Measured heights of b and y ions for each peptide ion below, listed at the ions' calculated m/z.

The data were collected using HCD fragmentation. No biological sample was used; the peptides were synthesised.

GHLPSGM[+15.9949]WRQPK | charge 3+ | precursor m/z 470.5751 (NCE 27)
* 147.113 : 2 = y_1
* 195.088 : 63 = b_2
* 244.166 : 5 = y_2
* 308.172 : 30 = b_3
* 459.734 : 2 = y_7^2
* 503.250 : 5 = y_8^2
* 549.278 : 2 = b_6
* 551.777 : 100 = y_9^2
* 583.780 : 3 = b_10^2
* 608.319 : 44 = y_10^2
* 714.405 : 2 = y_5
* 1005.493 : 2 = y_8

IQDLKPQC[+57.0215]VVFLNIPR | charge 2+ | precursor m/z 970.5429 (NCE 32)
* 175.119 : 2 = y_1
* 242.150 : 20 = b_2
* 272.172 : 8 = y_2
* 357.177 : 73 = b_3
* 385.256 : 2 = y_3
* 470.261 : 13 = b_4
* 499.299 : 4 = y_4
* 598.356 : 3 = b_5
* 612.383 : 3 = y_5
* 623.342 : 1 = y_10^2
* 671.869 : 10 = y_11^2
* 695.409 : 2 = b_6
* 735.916 : 13 = y_12^2
* 759.451 : 6 = y_6
* 792.458 : 5 = y_13^2
* 849.972 : 2 = y_14^2
* 858.520 : 6 = y_7
* 914.001 : 2 = y_15^2
* 957.588 : 4 = y_8
* 1082.566 : 1 = b_9
* 1117.619 : 6 = y_9
* 1245.677 : 4 = y_10
* 1342.730 : 100 = y_11
* 1470.825 : 5 = y_12
* 1668.914 : 1 = b_14
* 1698.936 : 2 = y_14

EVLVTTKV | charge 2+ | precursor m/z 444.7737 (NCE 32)
* 118.086 : 6 = y_1
* 229.118 : 39 = b_2
* 246.181 : 63 = y_2
* 274.176 : 2 = y_5^2
* 342.202 : 7 = b_3
* 347.229 : 27 = y_3
* 386.234 : 4 = b_7^2
* 448.277 : 100 = y_4
* 547.345 : 47 = y_5
* 660.429 : 37 = y_6
* 759.497 : 2 = y_7

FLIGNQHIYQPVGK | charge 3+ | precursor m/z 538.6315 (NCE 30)
* 147.113 : 5 = y_1
* 204.134 : 21 = y_2
* 261.160 : 29 = b_2
* 303.203 : 2 = y_3
* 400.255 : 28 = y_4
* 471.264 : 2 = y_8^2
* 528.314 : 3 = y_5
* 535.293 : 1 = y_9^2
* 592.315 : 4 = y_10^2
* 620.825 : 46 = y_11^2
* 677.367 : 100 = y_12^2
* 691.377 : 14 = y_6
* 733.909 : 17 = y_13^2
* 804.461 : 8 = y_7
* 941.520 : 9 = y_8
* 1240.643 : 1 = y_11

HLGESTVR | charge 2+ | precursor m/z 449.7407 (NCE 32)
* 175.119 : 10 = y_1
* 251.150 : 37 = b_2
* 274.187 : 1 = y_2
* 437.214 : 2 = b_4
* 462.267 : 11 = y_4
* 591.310 : 4 = y_5
* 625.294 : 1 = b_6
* 648.331 : 100 = y_6
* 761.415 : 58 = y_7

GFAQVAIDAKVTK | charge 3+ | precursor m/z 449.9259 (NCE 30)
* 147.113 : 16 = y_1
* 205.097 : 81 = b_2
* 248.160 : 15 = y_2
* 273.684 : 17 = y_5^2
* 276.134 : 16 = b_3
* 331.198 : 10 = y_6^2
* 347.229 : 16 = y_3
* 387.740 : 28 = y_7^2
* 404.193 : 2 = b_4
* 423.258 : 33 = y_8^2
* 472.792 : 31 = y_9^2
* 475.324 : 11 = y_4
* 536.822 : 5 = y_10^2
* 546.361 : 33 = y_5
* 572.340 : 25 = y_11^2
* 661.388 : 82 = y_6
* 774.472 : 55 = y_7
* 845.509 : 100 = y_8
* 944.578 : 57 = y_9

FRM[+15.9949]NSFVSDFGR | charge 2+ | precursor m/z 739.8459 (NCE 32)
* 175.119 : 14 = y_1
* 232.140 : 3 = y_2
* 304.177 : 7 = b_2
* 379.209 : 100 = y_3
* 494.236 : 3 = y_4
* 565.255 : 2 = b_4
* 581.268 : 9 = y_5
* 680.336 : 7 = y_6
* 799.356 : 2 = b_6
* 827.405 : 7 = y_7
* 898.424 : 3 = b_7
* 914.437 : 6 = y_8
* 1028.480 : 9 = y_9
* 1100.483 : 15 = b_9
* 1175.515 : 2 = y_10
* 1304.573 : 1 = b_11

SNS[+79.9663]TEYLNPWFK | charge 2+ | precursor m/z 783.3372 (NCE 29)
* 147.113 : 19 = y_1
* 202.082 : 6 = b_2
* 294.181 : 29 = y_2
* 369.081 : 7 = b_3
* 480.261 : 7 = y_3
* 577.313 : 100 = y_4
* 691.356 : 56 = y_5
* 804.440 : 47 = y_6
* 967.504 : 75 = y_7
* 1096.546 : 41 = y_8
* 1197.594 : 37 = y_9

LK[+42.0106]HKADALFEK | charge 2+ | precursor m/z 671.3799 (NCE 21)
* 147.113 : 27 = y_1
* 276.155 : 14 = y_2
* 284.197 : 48 = b_2
* 421.256 : 30 = b_3
* 423.224 : 13 = y_3
* 529.785 : 100 = y_9^2
* 549.351 : 28 = b_4
* 598.327 : 52 = b_10^2
* 607.345 : 53 = y_5
* 614.838 : 29 = y_10^2
* 735.415 : 33 = b_6
* 793.409 : 38 = y_7
* 919.536 : 12 = b_8
* 921.504 : 40 = y_8
* 1058.563 : 79 = y_9
* 1066.604 : 12 = b_9
* 1195.647 : 14 = b_10

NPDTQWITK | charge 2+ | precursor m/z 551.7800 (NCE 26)
* 147.113 : 16 = y_1
* 212.103 : 11 = b_2
* 248.160 : 36 = y_2
* 327.130 : 3 = b_3
* 361.245 : 13 = y_3
* 428.178 : 4 = b_4
* 494.759 : 100 = y_8^2
* 547.324 : 22 = y_4
* 556.236 : 2 = b_5
* 675.382 : 10 = y_5
* 742.315 : 3 = b_6
* 776.430 : 22 = y_6
* 855.400 : 3 = b_7
* 891.457 : 26 = y_7
* 956.447 : 1 = b_8
* 988.510 : 5 = y_8

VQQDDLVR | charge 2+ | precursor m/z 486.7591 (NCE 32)
* 175.119 : 24 = y_1
* 228.134 : 32 = b_2
* 274.187 : 13 = y_2
* 356.193 : 2 = b_3
* 387.271 : 23 = y_3
* 437.225 : 3 = y_7^2
* 502.298 : 25 = y_4
* 617.325 : 33 = y_5
* 745.384 : 100 = y_6
* 873.442 : 8 = y_7

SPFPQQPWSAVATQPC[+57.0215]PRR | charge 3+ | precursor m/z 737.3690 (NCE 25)
* 185.092 : 15 = b_2
* 332.160 : 19 = b_3
* 557.272 : 2 = b_5
* 685.330 : 5 = b_6
* 763.388 : 46 = y_13^2
* 827.418 : 15 = y_14^2
* 891.447 : 8 = y_15^2
* 939.973 : 100 = y_16^2
* 1013.507 : 17 = y_17^2

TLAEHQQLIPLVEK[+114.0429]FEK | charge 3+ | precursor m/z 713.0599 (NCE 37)
* 147.113 : 9 = y_1
* 215.139 : 36 = b_2
* 286.176 : 3 = b_3
* 333.184 : 6 = y_4^2
* 340.672 : 3 = b_6^2
* 404.701 : 14 = b_7^2
* 423.224 : 8 = y_3
* 447.240 : 9 = y_6^2
* 461.243 : 5 = b_8^2
* 552.278 : 23 = b_5
* 665.362 : 34 = y_4
* 680.336 : 51 = b_6
* 794.404 : 29 = y_5
* 808.395 : 100 = b_7
* 893.473 : 48 = y_6
* 921.479 : 65 = b_8
* 1006.557 : 14 = y_7
* 1034.563 : 11 = b_9
* 1103.609 : 34 = y_8